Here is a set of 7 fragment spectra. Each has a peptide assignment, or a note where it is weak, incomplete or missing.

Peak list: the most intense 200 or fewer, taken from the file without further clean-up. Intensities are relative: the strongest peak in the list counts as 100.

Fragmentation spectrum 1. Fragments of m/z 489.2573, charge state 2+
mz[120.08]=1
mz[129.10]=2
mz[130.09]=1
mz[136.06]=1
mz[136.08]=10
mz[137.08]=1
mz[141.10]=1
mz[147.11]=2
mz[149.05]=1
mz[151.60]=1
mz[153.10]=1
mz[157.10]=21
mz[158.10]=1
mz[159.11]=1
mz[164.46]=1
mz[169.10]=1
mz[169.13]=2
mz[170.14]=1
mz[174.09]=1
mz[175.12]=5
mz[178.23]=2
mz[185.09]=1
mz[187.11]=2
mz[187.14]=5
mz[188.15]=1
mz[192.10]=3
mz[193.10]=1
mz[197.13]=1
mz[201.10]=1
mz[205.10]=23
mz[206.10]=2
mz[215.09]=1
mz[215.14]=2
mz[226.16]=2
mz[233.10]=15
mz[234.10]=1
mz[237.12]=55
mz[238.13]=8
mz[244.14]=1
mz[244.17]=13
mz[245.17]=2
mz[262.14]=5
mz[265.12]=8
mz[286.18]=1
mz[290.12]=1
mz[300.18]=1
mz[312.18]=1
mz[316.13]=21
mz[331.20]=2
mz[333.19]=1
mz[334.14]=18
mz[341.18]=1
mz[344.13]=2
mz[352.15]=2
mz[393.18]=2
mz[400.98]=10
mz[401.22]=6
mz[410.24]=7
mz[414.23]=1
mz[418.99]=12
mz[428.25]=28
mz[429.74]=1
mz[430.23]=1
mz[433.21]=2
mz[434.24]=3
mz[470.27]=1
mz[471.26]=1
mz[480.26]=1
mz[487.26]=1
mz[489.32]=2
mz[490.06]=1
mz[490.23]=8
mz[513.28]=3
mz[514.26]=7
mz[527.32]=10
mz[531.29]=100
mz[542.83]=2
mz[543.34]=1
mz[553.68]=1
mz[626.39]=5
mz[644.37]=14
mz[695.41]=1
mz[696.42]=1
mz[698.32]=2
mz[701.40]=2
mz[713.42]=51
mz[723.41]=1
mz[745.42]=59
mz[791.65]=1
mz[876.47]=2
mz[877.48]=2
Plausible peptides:
1. TMTIPTSAR (prob. 0.99)
Molecular formula: C40H72N12O14S | Matched intensity: 47% | Residues the ladder does not order: S7-A8
Peak annotations:
175.12,y1
187.14,internal TI-CO
188.15,internal TI-CO 13C
197.13,internal TI-H2O
205.10,a2
206.10,a2 13C
215.09,b2-H2O
215.14,internal TI
233.10,b2
234.10,b2 13C
316.13,b3-H2O
333.19,y3
334.14,b3
434.24,y4
513.28,y5-H2O
514.26,y5-NH3
531.29,y5
644.37,y6
745.42,y7
876.47,y8

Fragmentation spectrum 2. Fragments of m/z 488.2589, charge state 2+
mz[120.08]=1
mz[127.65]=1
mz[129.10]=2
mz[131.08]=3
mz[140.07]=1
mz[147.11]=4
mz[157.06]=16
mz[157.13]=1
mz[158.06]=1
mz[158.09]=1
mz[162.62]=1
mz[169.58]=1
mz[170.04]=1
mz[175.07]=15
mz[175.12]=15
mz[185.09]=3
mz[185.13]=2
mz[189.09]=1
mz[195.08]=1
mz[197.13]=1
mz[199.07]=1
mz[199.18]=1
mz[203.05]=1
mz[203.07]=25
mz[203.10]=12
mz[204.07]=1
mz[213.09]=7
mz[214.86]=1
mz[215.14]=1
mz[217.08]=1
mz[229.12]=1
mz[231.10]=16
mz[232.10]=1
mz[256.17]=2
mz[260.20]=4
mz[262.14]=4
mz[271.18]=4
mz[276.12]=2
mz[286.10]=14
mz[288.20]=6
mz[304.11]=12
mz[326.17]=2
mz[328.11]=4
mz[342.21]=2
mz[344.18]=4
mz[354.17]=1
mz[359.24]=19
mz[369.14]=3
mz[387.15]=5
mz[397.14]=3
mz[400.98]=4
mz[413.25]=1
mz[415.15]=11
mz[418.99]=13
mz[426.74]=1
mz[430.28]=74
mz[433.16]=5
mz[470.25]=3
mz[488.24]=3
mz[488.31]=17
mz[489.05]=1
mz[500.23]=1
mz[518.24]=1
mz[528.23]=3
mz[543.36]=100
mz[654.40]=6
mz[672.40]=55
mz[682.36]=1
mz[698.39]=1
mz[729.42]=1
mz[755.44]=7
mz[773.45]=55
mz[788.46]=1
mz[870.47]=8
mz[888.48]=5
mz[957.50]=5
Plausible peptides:
1. SDTELAALR (prob. 0.99)
Molecular formula: C40H70N12O16 | Matched intensity: 81% | Residues the ladder does not order: none
Peak annotations:
157.13,internal LA-CO
158.09,y1-NH3
175.07,a2
175.12,y1
185.13,internal LA
189.09,internal DT-CO
199.07,internal DT-H2O
203.07,b2
203.10,internal TE-CO
204.07,b2 13C
213.09,internal TE-H2O
217.08,internal DT
231.10,internal TE
232.10,internal TE 13C
256.17,internal LAA
271.18,y2-NH3
276.12,a3
286.10,b3-H2O
288.20,y2
304.11,b3
326.17,internal TEL-H2O
342.21,y3-NH3
344.18,internal TEL
359.24,y3
415.15,b4-H2O
430.28,y4
433.16,b4
528.23,b5-H2O
543.36,y5
654.40,y6-H2O
672.40,y6
755.44,y7-H2O
773.45,y7
870.47,y8-H2O
888.48,y8

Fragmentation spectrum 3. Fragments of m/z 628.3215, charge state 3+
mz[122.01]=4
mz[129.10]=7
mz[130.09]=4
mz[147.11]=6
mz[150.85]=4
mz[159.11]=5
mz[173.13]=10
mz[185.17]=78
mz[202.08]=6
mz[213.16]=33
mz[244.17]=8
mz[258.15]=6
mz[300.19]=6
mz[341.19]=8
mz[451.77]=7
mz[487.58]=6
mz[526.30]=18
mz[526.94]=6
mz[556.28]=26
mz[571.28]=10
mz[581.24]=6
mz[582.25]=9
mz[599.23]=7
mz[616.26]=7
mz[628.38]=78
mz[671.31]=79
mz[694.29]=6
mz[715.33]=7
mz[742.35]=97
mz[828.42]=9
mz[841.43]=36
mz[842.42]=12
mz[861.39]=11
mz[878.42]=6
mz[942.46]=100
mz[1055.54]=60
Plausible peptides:
1. NIDIDISGGELDSGPRPK (prob. 0.60)
2. something unlisted (prob. 0.40)
Peak annotations:
129.10,y1-H2O
130.09,y1-NH3
147.11,y1
244.17,y2
571.28,b5
828.42,b8
1055.54,y10

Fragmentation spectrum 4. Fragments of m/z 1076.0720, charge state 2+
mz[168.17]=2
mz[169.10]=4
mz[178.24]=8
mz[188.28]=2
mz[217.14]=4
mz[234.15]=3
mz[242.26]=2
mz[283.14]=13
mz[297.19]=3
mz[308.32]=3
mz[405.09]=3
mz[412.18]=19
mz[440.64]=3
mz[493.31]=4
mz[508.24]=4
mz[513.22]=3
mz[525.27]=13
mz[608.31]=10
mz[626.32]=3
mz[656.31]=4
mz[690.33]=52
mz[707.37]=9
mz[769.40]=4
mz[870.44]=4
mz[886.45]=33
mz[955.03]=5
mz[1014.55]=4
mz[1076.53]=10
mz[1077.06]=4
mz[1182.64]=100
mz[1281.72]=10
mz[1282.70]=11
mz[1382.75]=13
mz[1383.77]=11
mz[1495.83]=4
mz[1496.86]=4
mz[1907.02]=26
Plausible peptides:
1. MLPANELTVPAKPVPEETSK (prob. 0.90)
Molecular formula: C95H159N23O31S | Matched intensity: 76% | Residues the ladder does not order: M1-L2, P3-E6, P10-A11, P13-V14, P15-T18, S19-K20
Peak annotations:
169.10,internal PA
217.14,a2
234.15,y2
283.14,internal PAN
297.19,internal PAK
412.18,internal PANE
493.31,internal PAKPV
525.27,internal PANEL
656.31,b6
690.33,y6
769.40,b7
870.44,b8
886.45,y8
1014.55,y9
1182.64,y11
1281.72,y12
1382.75,y13
1495.83,y14
1907.02,y18

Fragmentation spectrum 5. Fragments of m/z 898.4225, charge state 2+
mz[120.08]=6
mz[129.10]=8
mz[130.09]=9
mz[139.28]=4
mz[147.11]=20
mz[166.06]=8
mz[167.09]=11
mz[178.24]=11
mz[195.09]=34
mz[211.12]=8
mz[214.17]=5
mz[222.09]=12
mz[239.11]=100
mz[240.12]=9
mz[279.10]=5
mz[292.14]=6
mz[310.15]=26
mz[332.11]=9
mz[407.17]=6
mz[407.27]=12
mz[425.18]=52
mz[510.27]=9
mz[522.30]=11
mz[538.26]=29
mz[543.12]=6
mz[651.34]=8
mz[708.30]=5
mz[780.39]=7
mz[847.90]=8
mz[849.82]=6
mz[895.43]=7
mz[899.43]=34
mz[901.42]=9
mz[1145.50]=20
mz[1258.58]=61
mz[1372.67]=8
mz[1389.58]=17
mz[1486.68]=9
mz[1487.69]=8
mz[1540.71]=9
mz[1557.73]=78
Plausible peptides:
1. THADIIEDYTDDFIK (prob. 0.99)
Molecular formula: C80H118N18O29 | Matched intensity: 79% | Residues the ladder does not order: Y9-D11, F13-I14
Peak annotations:
120.08,immonium F
129.10,y1-H2O
130.09,y1-NH3
147.11,y1
211.12,a2
239.11,b2
240.12,b2 13C
279.10,internal DY
292.14,b3-H2O
310.15,b3
332.11,internal TDD
407.17,b4-H2O
407.27,y3
425.18,b4
510.27,a5
522.30,y4
538.26,b5
651.34,b6
780.39,b7
847.90,y14 2+
895.43,b8
901.42,y7
1145.50,y9
1258.58,y10
1389.58,b12
1486.68,y12
1540.71,y13-NH3
1557.73,y13

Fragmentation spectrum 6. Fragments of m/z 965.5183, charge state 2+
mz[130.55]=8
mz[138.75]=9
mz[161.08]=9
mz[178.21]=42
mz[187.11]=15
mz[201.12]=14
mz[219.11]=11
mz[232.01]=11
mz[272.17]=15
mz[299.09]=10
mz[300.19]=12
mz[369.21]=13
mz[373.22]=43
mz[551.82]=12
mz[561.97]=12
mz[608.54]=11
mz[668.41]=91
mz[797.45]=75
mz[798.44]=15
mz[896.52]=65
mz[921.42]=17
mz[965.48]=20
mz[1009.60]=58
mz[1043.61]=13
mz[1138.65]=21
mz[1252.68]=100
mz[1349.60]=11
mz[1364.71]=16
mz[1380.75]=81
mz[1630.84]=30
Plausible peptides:
1. SVISYQNELVEPVVTPR (prob. 0.99)
Molecular formula: C86H140N22O28 | Matched intensity: 76% | Residues the ladder does not order: S1-V2, S4-Y5, P12-V14, P16-R17
Peak annotations:
187.11,b2
201.12,internal IS
272.17,y2
300.19,b3
369.21,b4-H2O
373.22,y3
668.41,y6
797.45,y7
896.52,y8
921.42,b8
1009.60,y9
1138.65,y10
1252.68,y11
1380.75,y12
1630.84,y14

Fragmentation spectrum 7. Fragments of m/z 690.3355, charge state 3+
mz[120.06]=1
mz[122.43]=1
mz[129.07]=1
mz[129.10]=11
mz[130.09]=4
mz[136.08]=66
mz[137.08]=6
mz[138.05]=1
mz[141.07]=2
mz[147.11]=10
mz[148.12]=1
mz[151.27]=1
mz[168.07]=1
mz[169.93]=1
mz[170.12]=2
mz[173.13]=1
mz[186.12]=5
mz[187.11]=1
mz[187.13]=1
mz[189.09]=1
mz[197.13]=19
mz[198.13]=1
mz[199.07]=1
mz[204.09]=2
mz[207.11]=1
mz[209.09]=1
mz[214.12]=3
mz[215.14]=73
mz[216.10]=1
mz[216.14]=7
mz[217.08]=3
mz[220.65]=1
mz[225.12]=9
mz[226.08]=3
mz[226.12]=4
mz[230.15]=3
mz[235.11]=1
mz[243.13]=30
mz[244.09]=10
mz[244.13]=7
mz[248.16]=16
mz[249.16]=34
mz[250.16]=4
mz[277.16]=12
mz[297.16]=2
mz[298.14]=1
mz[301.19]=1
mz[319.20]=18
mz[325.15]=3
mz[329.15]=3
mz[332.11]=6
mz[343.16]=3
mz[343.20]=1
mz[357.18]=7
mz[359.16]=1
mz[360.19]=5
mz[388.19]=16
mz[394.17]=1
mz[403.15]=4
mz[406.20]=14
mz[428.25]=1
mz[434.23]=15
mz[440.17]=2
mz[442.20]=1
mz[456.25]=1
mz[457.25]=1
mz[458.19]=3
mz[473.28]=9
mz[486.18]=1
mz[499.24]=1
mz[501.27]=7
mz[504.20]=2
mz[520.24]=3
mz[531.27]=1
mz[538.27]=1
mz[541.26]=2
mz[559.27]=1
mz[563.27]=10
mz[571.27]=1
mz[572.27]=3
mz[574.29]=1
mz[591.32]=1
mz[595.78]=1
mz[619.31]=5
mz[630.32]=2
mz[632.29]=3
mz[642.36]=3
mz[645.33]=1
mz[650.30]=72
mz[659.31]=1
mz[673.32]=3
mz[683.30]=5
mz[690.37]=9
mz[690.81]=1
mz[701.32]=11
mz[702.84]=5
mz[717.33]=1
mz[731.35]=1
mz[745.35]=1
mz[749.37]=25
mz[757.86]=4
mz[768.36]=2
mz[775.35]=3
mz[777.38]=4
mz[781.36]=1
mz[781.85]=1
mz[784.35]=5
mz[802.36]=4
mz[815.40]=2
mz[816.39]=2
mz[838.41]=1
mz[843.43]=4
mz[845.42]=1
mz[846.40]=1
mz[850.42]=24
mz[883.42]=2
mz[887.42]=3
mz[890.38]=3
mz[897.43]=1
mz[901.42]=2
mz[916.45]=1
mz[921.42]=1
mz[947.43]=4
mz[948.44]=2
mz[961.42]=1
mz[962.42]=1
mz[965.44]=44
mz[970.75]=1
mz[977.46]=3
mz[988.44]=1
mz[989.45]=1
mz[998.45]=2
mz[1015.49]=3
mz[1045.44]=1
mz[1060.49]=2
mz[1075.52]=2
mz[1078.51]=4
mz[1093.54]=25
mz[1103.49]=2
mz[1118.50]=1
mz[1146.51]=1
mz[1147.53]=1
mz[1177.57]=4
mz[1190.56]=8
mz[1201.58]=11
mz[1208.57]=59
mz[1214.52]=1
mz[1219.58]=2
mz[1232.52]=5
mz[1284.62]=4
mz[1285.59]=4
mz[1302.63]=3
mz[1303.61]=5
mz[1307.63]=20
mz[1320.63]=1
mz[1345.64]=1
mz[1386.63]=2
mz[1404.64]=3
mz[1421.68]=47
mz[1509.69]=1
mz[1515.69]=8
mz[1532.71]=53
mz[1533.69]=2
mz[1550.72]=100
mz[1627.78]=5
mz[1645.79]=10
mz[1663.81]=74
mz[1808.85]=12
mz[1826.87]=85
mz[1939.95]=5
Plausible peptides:
1. ELYIENVDKDTVSEDATK (prob. 0.99)
Molecular formula: C88H141N21O36 | Matched intensity: 84% | Residues the ladder does not order: none
Peak annotations:
129.10,y1-H2O
130.09,y1-NH3
136.08,immonium Y
137.08,immonium Y 13C
147.11,y1
148.12,y1 13C
186.12,internal NV-CO
187.11,internal VS
187.13,internal NV-CO 13C
189.09,internal DT-CO
199.07,internal DT-H2O
214.12,internal NV
215.14,a2
216.10,internal EN-CO
216.14,a2 13C
217.08,internal DT
225.12,b2-H2O
226.08,internal EN-H2O
230.15,y2-H2O
243.13,b2
244.09,internal EN
244.13,internal DK
248.16,y2
249.16,internal LY-CO
250.16,internal LY-CO 13C
277.16,internal LY
301.19,y3-H2O
319.20,y3
325.15,internal ENV-H2O
329.15,internal NVD
332.11,internal SED
343.16,internal ENV
357.18,internal IEN
359.16,internal DKD
388.19,b3-H2O
403.15,internal SEDA
406.20,b3
434.23,y4
456.25,internal IENV
458.19,internal ENVD
501.27,b4-H2O
520.24,internal YIEN
538.27,y10-H2O 2+
563.27,y5
595.78,y11-H2O 2+
630.32,b5-H2O
632.29,y6-H2O
650.30,y6
731.35,y7-H2O
749.37,y7
843.43,b7-H2O
850.42,y8
947.43,y9-H2O
965.44,y9
1075.52,y10-H2O
1093.54,y10
1190.56,y11-H2O
1201.58,b10-H2O
1208.57,y11
1219.58,b10
1302.63,b11-H2O
1303.61,b11-NH3
1307.63,y12
1320.63,b11
1404.64,y13-NH3
1421.68,y13
1532.71,y14-H2O
1550.72,y14
1645.79,y15-H2O
1663.81,y15
1808.85,y16-H2O
1826.87,y16
1939.95,y17

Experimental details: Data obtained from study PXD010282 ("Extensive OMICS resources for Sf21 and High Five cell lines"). Species listed for the study: Spodoptera frugiperda and Trichoplusia ni. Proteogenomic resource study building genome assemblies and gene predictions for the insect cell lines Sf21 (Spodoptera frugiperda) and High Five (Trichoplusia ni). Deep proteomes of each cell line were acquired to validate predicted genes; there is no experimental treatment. Protease for the digest: trypsin. Note that fragments of known charge are reported as if singly charged.